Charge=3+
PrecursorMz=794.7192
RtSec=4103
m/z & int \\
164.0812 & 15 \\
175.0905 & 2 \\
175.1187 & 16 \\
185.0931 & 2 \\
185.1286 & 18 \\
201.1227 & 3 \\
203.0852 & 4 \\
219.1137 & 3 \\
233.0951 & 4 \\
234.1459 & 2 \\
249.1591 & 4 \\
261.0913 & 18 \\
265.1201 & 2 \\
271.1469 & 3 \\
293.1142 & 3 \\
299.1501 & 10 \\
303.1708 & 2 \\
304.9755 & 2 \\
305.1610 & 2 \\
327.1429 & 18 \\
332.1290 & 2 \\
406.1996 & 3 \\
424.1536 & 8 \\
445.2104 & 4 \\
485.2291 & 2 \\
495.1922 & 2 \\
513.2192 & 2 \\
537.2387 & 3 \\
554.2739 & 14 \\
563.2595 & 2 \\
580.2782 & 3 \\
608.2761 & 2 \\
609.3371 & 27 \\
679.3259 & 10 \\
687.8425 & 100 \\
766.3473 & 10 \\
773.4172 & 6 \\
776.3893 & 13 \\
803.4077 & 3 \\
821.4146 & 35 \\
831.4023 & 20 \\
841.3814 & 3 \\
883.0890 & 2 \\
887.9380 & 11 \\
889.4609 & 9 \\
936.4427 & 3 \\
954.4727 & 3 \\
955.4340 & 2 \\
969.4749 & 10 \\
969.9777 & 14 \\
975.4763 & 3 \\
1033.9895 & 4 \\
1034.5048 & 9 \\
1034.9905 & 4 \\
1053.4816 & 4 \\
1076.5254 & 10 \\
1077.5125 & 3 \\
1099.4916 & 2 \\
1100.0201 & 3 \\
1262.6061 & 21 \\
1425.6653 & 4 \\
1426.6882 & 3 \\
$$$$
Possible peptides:
1. LAMEYIATDPANRDPDTSVFR [0.99]
Modifications: none; Formula: C103H160N28O35S; Explained intensity: 62%; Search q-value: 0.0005
Labelled peaks:
int. AM-28: 175.0905
y1: 175.1187
b2: 185.1286
int. AM: 203.0852
int. ME-28: 233.0951
int. ME: 261.0913
int. EY-28: 265.1201
int. EY: 293.1142
y2-17: 305.1610
int. AME: 332.1290
int. EYI: 406.1996
int. MEY: 424.1536
b4: 445.2104
int. AMEY: 495.1922
int. MEYI: 537.2387
a5: 580.2782
b5: 608.2761
y5: 609.3371
y12-17(2+): 679.3259
y12(2+): 687.8425
y7-18: 803.4077
y7: 821.4146
y15(2+): 831.4023
y16(2+): 887.9380
y8: 936.4427
y17(2+): 969.4749
y17(2+) isotope: 969.9777
y18(2+): 1033.9895

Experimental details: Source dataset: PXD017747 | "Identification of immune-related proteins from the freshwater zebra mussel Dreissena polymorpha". The sample is from Dreissena polymorpha. Proteins were digested with trypsin. The instrument was Q Exactive HF.